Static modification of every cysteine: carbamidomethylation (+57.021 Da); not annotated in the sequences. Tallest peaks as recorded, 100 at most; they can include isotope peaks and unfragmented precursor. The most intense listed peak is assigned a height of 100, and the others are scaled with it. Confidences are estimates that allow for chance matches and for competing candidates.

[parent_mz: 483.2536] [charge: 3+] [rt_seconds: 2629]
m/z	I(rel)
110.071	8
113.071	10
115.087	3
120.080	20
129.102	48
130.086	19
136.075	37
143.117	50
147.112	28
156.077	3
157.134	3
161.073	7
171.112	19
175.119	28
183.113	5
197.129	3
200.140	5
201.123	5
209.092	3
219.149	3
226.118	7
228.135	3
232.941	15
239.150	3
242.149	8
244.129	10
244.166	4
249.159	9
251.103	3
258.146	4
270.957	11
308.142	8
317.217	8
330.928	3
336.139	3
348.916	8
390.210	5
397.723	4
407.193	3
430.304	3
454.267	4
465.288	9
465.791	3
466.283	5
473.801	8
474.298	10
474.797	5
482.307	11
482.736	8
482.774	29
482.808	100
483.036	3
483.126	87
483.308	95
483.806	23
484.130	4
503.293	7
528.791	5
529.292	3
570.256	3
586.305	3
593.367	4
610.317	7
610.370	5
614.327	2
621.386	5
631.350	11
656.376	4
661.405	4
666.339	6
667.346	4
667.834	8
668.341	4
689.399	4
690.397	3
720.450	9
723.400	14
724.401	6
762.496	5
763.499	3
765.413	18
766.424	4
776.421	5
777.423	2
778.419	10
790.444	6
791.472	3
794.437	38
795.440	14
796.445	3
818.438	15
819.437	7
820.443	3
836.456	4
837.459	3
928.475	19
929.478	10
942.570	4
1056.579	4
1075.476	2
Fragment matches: y1 +K 147.112, y3 +GI 317.217, y4 +I 430.304, y5 +Y 593.367, y7 +GD 765.413, y8 +Y 928.475, y9 +K 1056.579, y9(2+) 528.791, y10(2+) +D 586.305, y11(2+) +Y 667.834, y1-18 129.102, y1-17 130.086, a2 249.159, internal YDK 407.193, internal YDKY 570.256, imm Y 136.075, y9(2+)+i 529.292, y11(2+)+i 668.341, y8+i 929.478
Putative IDs:
1) IYDKYGDYIGIK [very strong]
PTMs: none | Chemical formula: C69H102N14O20 | Calculated mass: 1446.7395 Da | Precursor mass error: -0.4 ppm | Order taken from the database: G6-D7, G10-I11

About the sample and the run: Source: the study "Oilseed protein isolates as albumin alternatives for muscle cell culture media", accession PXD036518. Sample conditions: organism: Brassica napus; material: rapeseed protein isolate; extract: alkaline extraction, acid precipitation, soluble at pH 7.2, ultrafiltration 3 kDa. The peptides result from digestion with trypsin. Fragment spectra were generated by HCD and measured on Orbitrap Exploris 480.